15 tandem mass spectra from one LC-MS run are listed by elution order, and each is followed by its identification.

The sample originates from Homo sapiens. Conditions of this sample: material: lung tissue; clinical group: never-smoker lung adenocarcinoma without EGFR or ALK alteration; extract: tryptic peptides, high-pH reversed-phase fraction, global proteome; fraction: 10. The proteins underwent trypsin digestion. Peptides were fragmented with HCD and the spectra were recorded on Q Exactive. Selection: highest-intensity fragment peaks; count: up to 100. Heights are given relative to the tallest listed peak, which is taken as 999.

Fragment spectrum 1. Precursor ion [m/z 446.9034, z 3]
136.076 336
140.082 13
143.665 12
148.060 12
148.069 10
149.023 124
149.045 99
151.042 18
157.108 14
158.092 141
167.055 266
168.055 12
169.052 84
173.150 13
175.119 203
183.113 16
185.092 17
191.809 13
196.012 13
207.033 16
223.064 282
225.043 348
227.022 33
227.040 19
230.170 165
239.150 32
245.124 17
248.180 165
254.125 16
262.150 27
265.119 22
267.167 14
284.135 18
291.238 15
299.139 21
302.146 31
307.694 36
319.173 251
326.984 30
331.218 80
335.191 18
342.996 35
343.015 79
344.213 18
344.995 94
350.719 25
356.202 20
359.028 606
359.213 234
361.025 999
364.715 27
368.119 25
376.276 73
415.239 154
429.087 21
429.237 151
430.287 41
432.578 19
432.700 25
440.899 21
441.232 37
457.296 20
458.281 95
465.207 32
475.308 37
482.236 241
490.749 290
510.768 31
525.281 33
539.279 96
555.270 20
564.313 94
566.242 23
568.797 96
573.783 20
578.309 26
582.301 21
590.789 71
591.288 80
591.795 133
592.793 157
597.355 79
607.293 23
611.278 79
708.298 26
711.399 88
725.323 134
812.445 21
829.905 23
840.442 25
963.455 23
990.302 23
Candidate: (+229.16)-EVRNEYGSR 99%
Fragment matches: 136.076 immonium Y | 157.108 y1-18 | 158.092 y1-17 | 175.119 y1 | 230.170 tag ion | 245.124 y2-17 | 262.150 y2 | 302.146 y3-17 | 307.694 b3(2+) | 319.173 y3 | 331.218 a1 | 356.202 b4-17(2+) | 359.213 b1 | 364.715 b4(2+) | 429.237 b5(2+) | 430.287 a2 | 432.700 y7-17(2+) | 440.899 p-18(3+) | 441.232 p-17(3+) | 458.281 b2 | 465.207 y4-17 | 482.236 y4 | 490.749 y8(2+) | 510.768 b6(2+) | 539.279 b7(2+) | 597.355 b3-17 | 611.278 y5 | 708.298 y6-17 | 711.399 b4-17 | 725.323 y6 | 840.442 b5-17 | 963.455 y8-17

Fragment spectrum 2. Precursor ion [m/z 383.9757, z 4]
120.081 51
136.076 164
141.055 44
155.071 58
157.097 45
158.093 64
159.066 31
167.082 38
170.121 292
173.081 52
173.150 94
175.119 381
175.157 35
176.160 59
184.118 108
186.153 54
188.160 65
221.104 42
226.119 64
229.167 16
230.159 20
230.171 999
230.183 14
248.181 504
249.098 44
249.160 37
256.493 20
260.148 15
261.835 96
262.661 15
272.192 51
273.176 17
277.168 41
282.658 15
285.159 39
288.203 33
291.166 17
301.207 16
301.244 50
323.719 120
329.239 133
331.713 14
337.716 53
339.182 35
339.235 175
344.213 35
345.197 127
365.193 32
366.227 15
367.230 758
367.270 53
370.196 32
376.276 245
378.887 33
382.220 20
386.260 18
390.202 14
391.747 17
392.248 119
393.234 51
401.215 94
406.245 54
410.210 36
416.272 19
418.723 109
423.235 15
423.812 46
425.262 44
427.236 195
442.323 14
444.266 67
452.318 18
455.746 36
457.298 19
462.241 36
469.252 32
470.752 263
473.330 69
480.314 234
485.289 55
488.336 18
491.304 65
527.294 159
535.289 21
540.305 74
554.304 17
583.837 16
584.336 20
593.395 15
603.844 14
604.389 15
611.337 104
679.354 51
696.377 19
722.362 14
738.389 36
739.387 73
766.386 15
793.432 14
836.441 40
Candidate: (+229.16)-HLLSPQRAPER 95%
Fragment matches: 158.093 y1-17 | 175.119 y1 | 184.118 b1(2+) | 230.171 tag ion | 285.159 y7(3+) | 331.713 b4-18(2+) | 339.235 a1 | 367.230 b1 | 370.196 y6-17(2+) | 382.220 internal PQR | 401.215 y3 | 418.723 y7-17(2+) | 427.236 y7(2+) | 444.266 b6-18(2+) | 452.318 a2 | 462.241 y8-17(2+) | 469.252 internal SPQR | 470.752 y8(2+) | 480.314 b2 | 527.294 y9(2+) | 583.837 y10(2+) | 584.336 y10(2+)+i | 593.395 b3 | 679.354 internal PQRAPE | 739.387 y6-17 | 836.441 y7-17

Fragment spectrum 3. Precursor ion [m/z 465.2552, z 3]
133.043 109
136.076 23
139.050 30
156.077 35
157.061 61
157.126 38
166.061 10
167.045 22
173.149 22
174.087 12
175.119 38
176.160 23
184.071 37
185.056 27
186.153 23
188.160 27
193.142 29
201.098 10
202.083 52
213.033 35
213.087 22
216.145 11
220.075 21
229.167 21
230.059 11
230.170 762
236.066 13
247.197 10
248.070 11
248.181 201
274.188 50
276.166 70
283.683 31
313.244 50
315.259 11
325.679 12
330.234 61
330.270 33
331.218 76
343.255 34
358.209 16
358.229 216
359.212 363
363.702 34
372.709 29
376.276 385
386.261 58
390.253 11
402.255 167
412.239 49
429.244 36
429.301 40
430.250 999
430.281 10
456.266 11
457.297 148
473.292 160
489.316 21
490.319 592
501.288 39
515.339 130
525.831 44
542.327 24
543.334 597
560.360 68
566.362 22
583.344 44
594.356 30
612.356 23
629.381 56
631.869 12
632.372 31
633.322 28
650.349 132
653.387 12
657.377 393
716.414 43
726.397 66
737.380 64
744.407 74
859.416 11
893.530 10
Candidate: (+229.16)-EALNSC(+57.02)NK(+229.16) 99%
Fragment matches: 133.043 immonium C(cam) | 174.087 internal NS-28 | 184.071 internal NS-18 | 202.083 internal NS | 220.075 internal SC(+57.02)-28 | 230.059 internal SC(+57.02)-18 | 230.170 tag ion | 248.070 internal SC(+57.02) | 325.679 y3(2+) | 331.218 a1 | 359.212 b1 | 376.276 y1 | 402.255 a2 | 412.239 b2-18 | 430.250 b2 | 473.292 y2-17 | 490.319 y2 | 515.339 a3 | 543.334 b3 | 629.381 a4 | 633.322 y3-17 | 650.349 y3 | 657.377 b4 | 716.414 a5 | 726.397 b5-18 | 737.380 y4 | 744.407 b5

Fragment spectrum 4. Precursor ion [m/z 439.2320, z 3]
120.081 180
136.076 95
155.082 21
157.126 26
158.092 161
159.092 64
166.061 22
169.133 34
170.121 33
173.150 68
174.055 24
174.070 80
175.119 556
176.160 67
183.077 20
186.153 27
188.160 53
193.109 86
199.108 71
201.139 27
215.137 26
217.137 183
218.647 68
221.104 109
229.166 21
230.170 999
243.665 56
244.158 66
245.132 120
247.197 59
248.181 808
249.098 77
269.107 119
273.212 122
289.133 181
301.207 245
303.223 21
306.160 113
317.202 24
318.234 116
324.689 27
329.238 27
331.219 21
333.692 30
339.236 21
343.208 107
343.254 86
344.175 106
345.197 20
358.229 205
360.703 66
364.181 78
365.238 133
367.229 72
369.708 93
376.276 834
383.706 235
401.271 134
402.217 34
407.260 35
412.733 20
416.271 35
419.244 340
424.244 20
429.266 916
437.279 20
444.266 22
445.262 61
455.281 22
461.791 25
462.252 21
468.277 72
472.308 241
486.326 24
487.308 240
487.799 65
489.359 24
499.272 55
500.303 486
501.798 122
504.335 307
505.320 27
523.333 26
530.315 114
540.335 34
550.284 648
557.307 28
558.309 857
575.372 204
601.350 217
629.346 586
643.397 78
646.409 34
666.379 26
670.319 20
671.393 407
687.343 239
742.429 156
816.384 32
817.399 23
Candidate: (+229.16)-AQAEHMLMR 99%
Fragment matches: 158.092 y1-17 | 175.119 y1 | 230.170 tag ion | 273.212 a1 | 289.133 y2-17 | 301.207 b1 | 306.160 y2 | 344.175 y5(2+) | 383.706 b5(2+) | 401.271 a2 | 402.217 y3-17 | 419.244 y3 | 429.266 b2 | 472.308 a3 | 500.303 b3 | 550.284 y4 | 601.350 a4 | 629.346 b4 | 670.319 y5-17 | 687.343 y5 | 816.384 y6

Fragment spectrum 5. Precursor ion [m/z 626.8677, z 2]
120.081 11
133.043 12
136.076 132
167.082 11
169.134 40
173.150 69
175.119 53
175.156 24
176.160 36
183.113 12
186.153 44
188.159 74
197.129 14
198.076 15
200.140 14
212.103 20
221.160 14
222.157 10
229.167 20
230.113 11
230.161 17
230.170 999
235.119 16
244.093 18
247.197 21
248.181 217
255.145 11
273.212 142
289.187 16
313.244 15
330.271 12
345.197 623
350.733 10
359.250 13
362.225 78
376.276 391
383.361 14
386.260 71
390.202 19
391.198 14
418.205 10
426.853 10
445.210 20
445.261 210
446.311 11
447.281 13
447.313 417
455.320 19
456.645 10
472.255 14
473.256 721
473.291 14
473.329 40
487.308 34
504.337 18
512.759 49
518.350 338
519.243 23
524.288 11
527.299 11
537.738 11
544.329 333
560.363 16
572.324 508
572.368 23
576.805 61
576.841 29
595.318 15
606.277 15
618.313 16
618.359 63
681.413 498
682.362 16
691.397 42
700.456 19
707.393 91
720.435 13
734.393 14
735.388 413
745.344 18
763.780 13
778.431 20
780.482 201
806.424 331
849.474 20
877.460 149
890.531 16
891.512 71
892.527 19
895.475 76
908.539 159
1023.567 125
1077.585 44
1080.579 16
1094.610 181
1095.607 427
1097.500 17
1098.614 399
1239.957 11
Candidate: (+229.16)-DQVYAAK(+229.16) 99%
Fragment matches: 136.076 immonium Y | 230.170 tag ion | 345.197 b1 | 359.250 y1-17 | 376.276 y1 | 391.198 internal QVY | 445.261 a2 | 447.313 y2 | 473.256 b2 | 518.350 y3 | 544.329 a3 | 572.324 b3 | 618.359 p-17(2+) | 681.413 y4 | 707.393 a4 | 735.388 b4 | 778.431 a5 | 780.482 y5 | 806.424 b5 | 877.460 b6 | 891.512 y6-17 | 908.539 y6

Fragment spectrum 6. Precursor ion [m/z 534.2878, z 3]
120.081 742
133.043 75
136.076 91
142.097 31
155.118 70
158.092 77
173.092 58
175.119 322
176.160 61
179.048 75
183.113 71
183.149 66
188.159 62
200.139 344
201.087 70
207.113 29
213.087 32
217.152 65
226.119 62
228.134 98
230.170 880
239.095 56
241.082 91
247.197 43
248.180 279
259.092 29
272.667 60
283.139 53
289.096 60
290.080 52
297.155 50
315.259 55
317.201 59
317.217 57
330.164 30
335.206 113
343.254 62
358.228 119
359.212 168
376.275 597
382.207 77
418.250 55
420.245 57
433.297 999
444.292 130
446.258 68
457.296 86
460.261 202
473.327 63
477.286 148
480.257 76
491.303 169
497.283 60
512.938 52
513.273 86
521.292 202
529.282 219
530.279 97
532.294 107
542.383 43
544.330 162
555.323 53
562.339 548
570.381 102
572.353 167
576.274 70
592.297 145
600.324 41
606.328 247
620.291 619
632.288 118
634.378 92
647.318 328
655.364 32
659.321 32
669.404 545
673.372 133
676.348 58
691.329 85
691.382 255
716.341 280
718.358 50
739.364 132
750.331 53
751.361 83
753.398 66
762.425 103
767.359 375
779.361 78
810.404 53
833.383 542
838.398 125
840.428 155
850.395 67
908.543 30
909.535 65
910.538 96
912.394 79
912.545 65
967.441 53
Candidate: (+229.16)-STNDADVPQGVIR 99%
Fragment matches: 158.092 y1-17 | 175.119 y1 | 230.170 tag ion | 317.201 b1 | 335.206 y6(2+) | 418.250 b2 | 444.292 y4 | 532.294 b3 | 555.323 y5-17 | 572.353 y5 | 647.318 b4 | 669.404 y6 | 718.358 b5 | 833.383 b6

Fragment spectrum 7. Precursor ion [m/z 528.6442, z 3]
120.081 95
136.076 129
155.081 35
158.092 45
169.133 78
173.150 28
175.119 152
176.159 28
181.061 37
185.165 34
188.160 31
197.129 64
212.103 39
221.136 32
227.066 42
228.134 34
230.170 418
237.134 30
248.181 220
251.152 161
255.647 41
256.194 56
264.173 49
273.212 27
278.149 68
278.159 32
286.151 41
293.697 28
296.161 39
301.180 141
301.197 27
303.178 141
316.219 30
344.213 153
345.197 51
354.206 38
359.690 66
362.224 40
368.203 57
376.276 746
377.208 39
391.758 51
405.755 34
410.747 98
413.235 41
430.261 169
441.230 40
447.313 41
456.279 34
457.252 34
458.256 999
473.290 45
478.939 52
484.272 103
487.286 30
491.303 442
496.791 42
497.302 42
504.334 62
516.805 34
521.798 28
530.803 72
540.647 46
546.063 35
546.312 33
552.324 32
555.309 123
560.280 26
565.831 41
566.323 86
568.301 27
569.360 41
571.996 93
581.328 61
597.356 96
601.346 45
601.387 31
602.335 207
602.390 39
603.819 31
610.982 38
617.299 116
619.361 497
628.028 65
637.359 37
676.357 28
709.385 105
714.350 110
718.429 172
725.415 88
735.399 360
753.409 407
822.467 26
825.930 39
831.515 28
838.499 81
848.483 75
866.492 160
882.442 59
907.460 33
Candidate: (+229.16)-NNPPTIVQDK(+229.16) 99%
Fragment matches: 212.103 internal NP | 228.134 internal VQ | 230.170 tag ion | 278.149 internal PPT-18 | 296.161 internal PPT | 301.180 y3-18(2+) | 316.219 a1 | 344.213 b1 | 376.276 y1 | 430.261 a2 | 441.230 b2-17 | 458.256 b2 | 473.290 y2-18 | 491.303 y2 | 555.309 b3 | 601.346 y3-18 | 602.335 y3-17 | 619.361 y3 | 718.429 y4 | 725.415 a5 | 735.399 b5-18 | 753.409 b5 | 831.515 y5 | 838.499 a6 | 848.483 b6-18 | 866.492 b6

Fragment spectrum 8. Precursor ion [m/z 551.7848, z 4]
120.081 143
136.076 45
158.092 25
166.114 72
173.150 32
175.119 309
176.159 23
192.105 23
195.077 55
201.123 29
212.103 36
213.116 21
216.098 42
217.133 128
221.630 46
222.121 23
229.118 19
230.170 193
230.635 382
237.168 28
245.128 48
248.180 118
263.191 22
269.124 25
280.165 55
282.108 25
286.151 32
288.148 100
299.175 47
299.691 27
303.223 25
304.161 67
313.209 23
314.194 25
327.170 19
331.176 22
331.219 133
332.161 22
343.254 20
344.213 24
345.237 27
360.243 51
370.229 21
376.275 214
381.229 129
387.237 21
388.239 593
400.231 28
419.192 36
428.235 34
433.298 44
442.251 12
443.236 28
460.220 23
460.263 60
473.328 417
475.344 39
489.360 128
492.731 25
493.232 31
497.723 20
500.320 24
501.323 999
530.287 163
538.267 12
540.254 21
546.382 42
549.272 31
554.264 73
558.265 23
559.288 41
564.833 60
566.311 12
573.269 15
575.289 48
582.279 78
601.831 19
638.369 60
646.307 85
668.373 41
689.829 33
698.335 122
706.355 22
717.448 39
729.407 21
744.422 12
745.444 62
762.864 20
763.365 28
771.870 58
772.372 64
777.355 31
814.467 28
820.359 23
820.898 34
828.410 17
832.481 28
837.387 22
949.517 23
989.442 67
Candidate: (+229.16)-TGIPFSQM(+15.99)IFFDDERR 90%
Fragment matches: 120.081 immonium F | 158.092 y1-17 | 166.114 y2(2+) | 175.119 y1 | 216.098 internal SQ | 217.133 internal PF-28 | 221.630 y3-18(2+) | 222.121 y3-17(2+) | 230.170 tag ion | 230.635 y3(2+) | 245.128 internal PF | 286.151 internal ER | 288.148 y4(2+) | 303.223 a1 | 313.209 y2-18 | 314.194 y2-17 | 331.219 b1 | 332.161 internal PFS | 360.243 a2 | 370.229 b2-18 | 388.239 b2 | 419.192 y6(2+) | 442.251 y3-18 | 443.236 y3-17 | 460.220 internal PFSQ | 460.263 y3 | 473.328 a3 | 492.731 y7(2+) | 501.323 b3 | 549.272 y8(2+) | 558.265 y4-17 | 575.289 y4 | 717.448 a5 | 745.444 b5 | 814.467 b6-18 | 820.359 y6-17 | 832.481 b6 | 837.387 y6

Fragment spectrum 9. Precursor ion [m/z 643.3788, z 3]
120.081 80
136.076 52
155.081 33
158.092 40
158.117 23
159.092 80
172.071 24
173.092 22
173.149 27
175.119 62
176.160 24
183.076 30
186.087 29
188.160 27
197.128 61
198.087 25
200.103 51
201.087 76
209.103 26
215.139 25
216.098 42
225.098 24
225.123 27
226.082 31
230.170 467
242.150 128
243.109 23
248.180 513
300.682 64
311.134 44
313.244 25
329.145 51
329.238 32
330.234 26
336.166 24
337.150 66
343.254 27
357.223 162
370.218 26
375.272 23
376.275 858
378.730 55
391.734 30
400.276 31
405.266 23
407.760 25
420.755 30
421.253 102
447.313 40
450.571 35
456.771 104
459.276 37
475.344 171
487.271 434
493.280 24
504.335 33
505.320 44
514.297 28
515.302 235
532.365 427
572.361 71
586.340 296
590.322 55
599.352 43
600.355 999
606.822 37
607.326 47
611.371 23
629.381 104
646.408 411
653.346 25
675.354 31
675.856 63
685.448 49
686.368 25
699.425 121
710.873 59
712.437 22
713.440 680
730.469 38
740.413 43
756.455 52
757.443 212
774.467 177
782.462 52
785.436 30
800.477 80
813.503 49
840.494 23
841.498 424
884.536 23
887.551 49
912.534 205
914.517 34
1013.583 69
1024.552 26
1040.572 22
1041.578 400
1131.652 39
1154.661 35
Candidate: (+229.16)-QELIQAEIQNGVK(+229.16) 99%
Fragment matches: 172.071 internal NG | 173.092 internal AE-28 | 183.076 internal AE-18 | 200.103 internal QA | 201.087 internal AE | 230.170 tag ion | 242.150 internal IQ | 243.109 internal QN | 311.134 internal QAE-18 | 329.145 internal QAE | 330.234 a1 | 376.275 y1 | 459.276 a2 | 475.344 y2 | 487.271 b2 | 532.365 y3 | 572.361 a3 | 600.355 b3 | 629.381 y4-17 | 646.408 y4 | 685.448 a4 | 713.440 b4 | 757.443 y5-17 | 774.467 y5 | 813.503 a5 | 841.498 b5 | 884.536 a6 | 887.551 y6 | 912.534 b6 | 1013.583 a7 | 1024.552 b7-17 | 1041.578 b7 | 1154.661 b8

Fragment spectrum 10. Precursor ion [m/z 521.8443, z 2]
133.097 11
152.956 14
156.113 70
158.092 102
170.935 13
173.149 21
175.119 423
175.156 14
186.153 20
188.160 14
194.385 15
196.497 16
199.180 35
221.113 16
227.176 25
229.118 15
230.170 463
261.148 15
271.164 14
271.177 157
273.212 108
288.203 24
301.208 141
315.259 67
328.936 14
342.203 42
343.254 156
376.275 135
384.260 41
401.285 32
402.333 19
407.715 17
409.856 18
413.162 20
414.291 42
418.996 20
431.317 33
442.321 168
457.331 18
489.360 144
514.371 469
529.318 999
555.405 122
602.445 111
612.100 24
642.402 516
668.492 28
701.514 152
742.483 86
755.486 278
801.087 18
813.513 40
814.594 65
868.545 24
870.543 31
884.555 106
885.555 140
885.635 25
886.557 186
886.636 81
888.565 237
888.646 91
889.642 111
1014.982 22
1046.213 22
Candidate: (+229.16)-AIDIILR 90% or (+229.16)-ALDILIR 5%
I/L variants: identical fragment masses.
Fragment matches under the best match: 158.092 y1-17 | 175.119 y1 | 199.180 internal II-28 | 227.176 internal II | 229.118 internal ID | 230.170 tag ion | 271.177 y2-17 | 273.212 a1 | 288.203 y2 | 301.208 b1 | 342.203 internal IDI | 384.260 y3-17 | 401.285 y3 | 414.291 b2 | 514.371 y4 | 529.318 b3 | 642.402 b4 | 742.483 y6 | 755.486 b5

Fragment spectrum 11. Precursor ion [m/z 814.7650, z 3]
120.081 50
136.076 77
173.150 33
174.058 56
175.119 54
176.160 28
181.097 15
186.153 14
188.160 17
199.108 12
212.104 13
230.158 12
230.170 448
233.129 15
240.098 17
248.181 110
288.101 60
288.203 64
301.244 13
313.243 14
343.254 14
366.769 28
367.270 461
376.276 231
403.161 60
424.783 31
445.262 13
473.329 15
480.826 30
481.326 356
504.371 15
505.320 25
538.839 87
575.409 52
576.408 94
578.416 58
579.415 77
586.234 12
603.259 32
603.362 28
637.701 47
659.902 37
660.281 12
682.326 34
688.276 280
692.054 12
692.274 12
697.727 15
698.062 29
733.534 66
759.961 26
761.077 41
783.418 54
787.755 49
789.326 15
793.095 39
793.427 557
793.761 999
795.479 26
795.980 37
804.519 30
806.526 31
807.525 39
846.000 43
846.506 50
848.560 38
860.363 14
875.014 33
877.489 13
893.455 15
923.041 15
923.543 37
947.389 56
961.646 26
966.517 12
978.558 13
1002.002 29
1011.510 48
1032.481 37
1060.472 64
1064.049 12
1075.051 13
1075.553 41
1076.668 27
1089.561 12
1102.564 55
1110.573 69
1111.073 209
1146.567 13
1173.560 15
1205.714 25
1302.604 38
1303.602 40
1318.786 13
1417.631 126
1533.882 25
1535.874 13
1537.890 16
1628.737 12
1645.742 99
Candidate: (+42.01)-MNYM(+15.99)PGTASLIEDIDK(+229.16)K(+229.16) 90%
Fragment matches: 136.076 immonium Y | 174.058 b1 | 230.170 tag ion | 288.101 b2 | 367.270 y2(2+) | 376.276 y1 | 424.783 y3(2+) | 481.326 y4(2+) | 538.839 y5(2+) | 603.362 y6(2+) | 659.902 y7(2+) | 688.276 b6-64 | 733.534 y2 | 759.961 y9(2+) | 789.326 b7-64 | 793.427 p-64(3+) | 793.761 p-64(3+)+i | 795.479 y10(2+) | 795.980 y10(2+)+i | 846.000 y11(2+) | 846.506 y11(2+)+i | 848.560 y3 | 860.363 b8-64 | 923.041 y13(2+) | 947.389 b9-64 | 961.646 y4 | 1060.472 b10-64 | 1076.668 y5 | 1173.560 b11-64 | 1205.714 y6 | 1302.604 b12-64 | 1303.602 b12-64+i | 1318.786 y7 | 1417.631 b13-64 | 1645.742 b15-64

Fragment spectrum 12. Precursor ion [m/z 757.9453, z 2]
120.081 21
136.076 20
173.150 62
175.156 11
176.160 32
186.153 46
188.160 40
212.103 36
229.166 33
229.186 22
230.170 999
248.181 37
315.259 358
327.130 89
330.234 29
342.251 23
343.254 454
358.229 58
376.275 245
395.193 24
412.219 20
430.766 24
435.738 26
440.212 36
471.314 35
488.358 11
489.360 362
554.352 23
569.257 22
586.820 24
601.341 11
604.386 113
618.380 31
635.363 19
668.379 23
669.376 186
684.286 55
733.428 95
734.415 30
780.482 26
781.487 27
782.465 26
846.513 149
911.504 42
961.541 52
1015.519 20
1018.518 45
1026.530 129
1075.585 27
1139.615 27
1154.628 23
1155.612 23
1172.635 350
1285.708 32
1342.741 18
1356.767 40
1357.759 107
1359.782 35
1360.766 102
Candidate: (+229.16)-LPNDLEDLK(+229.16) 99%
Fragment matches: 212.103 internal PN | 230.170 tag ion | 315.259 a1 | 327.130 internal PND | 343.254 b1 | 376.275 y1 | 440.212 internal PNDL | 489.360 y2 | 554.352 b3 | 569.257 internal PNDLE | 586.820 y8(2+) | 604.386 y3 | 669.376 b4 | 684.286 internal PNDLED | 733.428 y4 | 782.465 b5 | 846.513 y5 | 911.504 b6 | 961.541 y6 | 1026.530 b7 | 1075.585 y7 | 1139.615 b8 | 1154.628 y8-18 | 1155.612 y8-17 | 1172.635 y8

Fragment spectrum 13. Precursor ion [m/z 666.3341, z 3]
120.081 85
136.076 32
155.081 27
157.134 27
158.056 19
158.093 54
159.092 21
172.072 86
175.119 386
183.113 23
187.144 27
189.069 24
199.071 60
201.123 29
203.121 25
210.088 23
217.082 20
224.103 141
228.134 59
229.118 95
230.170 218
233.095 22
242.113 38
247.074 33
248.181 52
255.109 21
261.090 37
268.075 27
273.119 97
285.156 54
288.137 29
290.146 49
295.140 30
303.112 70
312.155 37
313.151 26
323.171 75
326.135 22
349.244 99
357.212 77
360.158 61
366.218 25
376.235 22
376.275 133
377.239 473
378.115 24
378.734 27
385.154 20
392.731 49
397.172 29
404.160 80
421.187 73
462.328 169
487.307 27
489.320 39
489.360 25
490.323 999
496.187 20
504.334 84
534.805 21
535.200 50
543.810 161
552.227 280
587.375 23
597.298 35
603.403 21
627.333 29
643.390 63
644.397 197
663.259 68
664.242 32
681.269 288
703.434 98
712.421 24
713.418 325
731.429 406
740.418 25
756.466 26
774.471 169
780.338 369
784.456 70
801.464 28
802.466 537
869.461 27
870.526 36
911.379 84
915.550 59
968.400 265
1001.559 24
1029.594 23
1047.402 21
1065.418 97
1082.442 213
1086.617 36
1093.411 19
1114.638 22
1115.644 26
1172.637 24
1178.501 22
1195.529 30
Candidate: (+229.16)-FIPGSALNGMVEMMDR 99%
Fragment matches: 120.081 immonium F | 155.081 internal PG | 158.093 y1-17 | 172.072 internal NG | 175.119 y1 | 189.069 internal GM | 201.123 internal VE-28 | 224.103 internal PGS-18 | 228.134 internal LN | 229.118 internal VE | 230.170 tag ion | 233.095 internal EM-28 | 242.113 internal PGS | 247.074 internal MD | 261.090 internal EM | 273.119 y2-17 | 285.156 internal LNG | 288.137 internal GMV | 290.146 y2 | 303.112 internal NGM | 313.151 internal PGSA | 349.244 a1 | 360.158 internal MVE | 377.239 b1 | 378.115 internal MMD | 404.160 y3-17 | 421.187 y3 | 462.328 a2 | 490.323 b2 | 535.200 y4-17 | 552.227 y4 | 587.375 b3 | 644.397 b4 | 663.259 y5-18 | 664.242 y5-17 | 681.269 y5 | 703.434 a5 | 713.418 b5-18 | 731.429 b5 | 774.471 a6 | 780.338 y6 | 784.456 b6-18 | 802.466 b6 | 911.379 y7 | 915.550 b7 | 968.400 y8 | 1029.594 b8 | 1065.418 y9-17 | 1082.442 y9 | 1086.617 b9 | 1178.501 y10-17 | 1195.529 y10

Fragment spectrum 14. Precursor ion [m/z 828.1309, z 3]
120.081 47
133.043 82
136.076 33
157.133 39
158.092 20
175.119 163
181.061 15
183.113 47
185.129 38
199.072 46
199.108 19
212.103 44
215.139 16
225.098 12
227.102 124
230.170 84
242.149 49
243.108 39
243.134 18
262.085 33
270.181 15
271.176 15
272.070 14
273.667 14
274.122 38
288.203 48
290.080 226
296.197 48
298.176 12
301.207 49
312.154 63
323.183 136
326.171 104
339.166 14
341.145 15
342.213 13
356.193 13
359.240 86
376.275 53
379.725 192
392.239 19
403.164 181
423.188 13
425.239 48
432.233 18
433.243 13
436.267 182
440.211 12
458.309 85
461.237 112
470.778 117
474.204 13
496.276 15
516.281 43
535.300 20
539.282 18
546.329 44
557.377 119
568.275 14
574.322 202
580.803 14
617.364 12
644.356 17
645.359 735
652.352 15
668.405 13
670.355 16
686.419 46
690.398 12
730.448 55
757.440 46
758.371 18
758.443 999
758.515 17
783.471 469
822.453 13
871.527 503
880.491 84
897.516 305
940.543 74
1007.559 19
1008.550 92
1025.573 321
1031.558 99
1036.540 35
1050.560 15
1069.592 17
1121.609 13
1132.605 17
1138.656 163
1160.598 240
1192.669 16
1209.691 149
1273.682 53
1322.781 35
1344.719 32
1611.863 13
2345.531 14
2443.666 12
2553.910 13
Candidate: (+229.16)-AC(+57.02)IAIIC(+57.02)ELALQNPEVVALR 99%
Fragment matches: 133.043 immonium C(cam) | 157.133 internal IA-28 | 158.092 y1-17 | 175.119 y1 | 185.129 internal IA | 199.108 internal PE-28 | 212.103 internal NP | 215.139 internal EL-28 | 227.102 internal PE | 230.170 tag ion | 242.149 internal LQ | 243.108 internal QN | 243.134 internal EL | 262.085 internal C(+57.02)E-28 | 270.181 internal VVA | 271.176 y2-17 | 272.070 internal C(+57.02)E-18 | 274.122 internal C(+57.02)I | 288.203 y2 | 290.080 internal C(+57.02)E | 301.207 b1 | 326.171 internal PEV | 341.145 internal NPE | 342.213 y3-17 | 356.193 internal LQN | 359.240 y3 | 392.239 y7(2+) | 403.164 internal IC(+57.02)E | 425.239 internal PEVV | 433.243 a2 | 440.211 internal NPEV | 458.309 y4 | 461.237 b2 | 474.204 internal C(+57.02)ELA | 496.276 internal PEVVA | 546.329 a3 | 557.377 y5 | 574.322 b3 | 617.364 a4 | 645.359 b4 | 668.405 y6-18 | 686.419 y6 | 730.448 a5 | 758.443 b5 | 783.471 y7 | 822.453 p-17(3+) | 871.527 b6 | 880.491 y8-17 | 897.516 y8 | 1007.559 y9-18 | 1008.550 y9-17 | 1025.573 y9 | 1031.558 b7 | 1132.605 a8 | 1138.656 y10 | 1160.598 b8 | 1192.669 y11-17 | 1209.691 y11 | 1273.682 b9 | 1322.781 y12 | 1344.719 b10 | 1611.863 y14

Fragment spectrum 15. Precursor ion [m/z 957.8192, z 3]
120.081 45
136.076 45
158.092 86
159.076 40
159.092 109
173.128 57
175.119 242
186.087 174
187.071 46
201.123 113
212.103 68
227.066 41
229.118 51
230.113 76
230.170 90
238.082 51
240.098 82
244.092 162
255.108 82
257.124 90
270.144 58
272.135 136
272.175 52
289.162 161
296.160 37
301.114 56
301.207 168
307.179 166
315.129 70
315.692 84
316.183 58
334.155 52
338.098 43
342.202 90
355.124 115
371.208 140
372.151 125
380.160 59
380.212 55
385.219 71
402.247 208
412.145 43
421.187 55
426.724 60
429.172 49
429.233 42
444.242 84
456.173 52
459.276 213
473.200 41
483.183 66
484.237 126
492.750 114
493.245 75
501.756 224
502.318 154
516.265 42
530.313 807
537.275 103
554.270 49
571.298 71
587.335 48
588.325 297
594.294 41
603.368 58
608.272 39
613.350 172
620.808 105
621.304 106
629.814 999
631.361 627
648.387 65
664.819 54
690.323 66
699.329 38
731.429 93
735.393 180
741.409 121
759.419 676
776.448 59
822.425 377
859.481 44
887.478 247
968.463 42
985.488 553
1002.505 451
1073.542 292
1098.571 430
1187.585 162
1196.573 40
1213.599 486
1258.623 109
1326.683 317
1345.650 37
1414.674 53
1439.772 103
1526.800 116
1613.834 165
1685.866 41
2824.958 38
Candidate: (+229.16)-ATGATQQDANASSLLDIYSFWLNR 99%
Fragment matches: 120.081 immonium F | 136.076 immonium Y | 158.092 y1-17 | 159.076 internal TG | 159.092 immonium W | 173.128 internal SL-28 | 175.119 y1 | 186.087 internal AN | 187.071 internal DA | 201.123 internal SL | 212.103 internal TQ-18 | 229.118 internal LD | 230.113 internal TQ | 230.170 tag ion | 244.092 internal QD | 257.124 internal QQ | 272.135 y2-17 | 289.162 y2 | 301.114 internal DAN | 301.207 b1 | 315.129 internal QDA | 334.155 internal FW | 342.202 internal LLD | 372.151 internal QQD | 385.219 y3-17 | 402.247 y3 | 421.187 internal SFW | 429.172 internal QDAN | 429.233 internal SLLD | 459.276 b3 | 473.200 internal TQQD | 484.237 y7-18(2+) | 493.245 y7(2+) | 502.318 a4 | 530.313 b4 | 571.298 y4-17 | 588.325 y4 | 603.368 a5 | 613.350 b5-18 | 631.361 b5 | 731.429 a6 | 735.393 y5 | 741.409 b6-18 | 759.419 b6 | 822.425 y6 | 859.481 a7 | 887.478 b7 | 968.463 y7-17 | 985.488 y7 | 1002.505 b8 | 1073.542 b9 | 1098.571 y8 | 1187.585 b10 | 1196.573 y9-17 | 1213.599 y9 | 1258.623 b11 | 1326.683 y10 | 1345.650 b12 | 1414.674 b13-18 | 1439.772 y11 | 1526.800 y12 | 1613.834 y13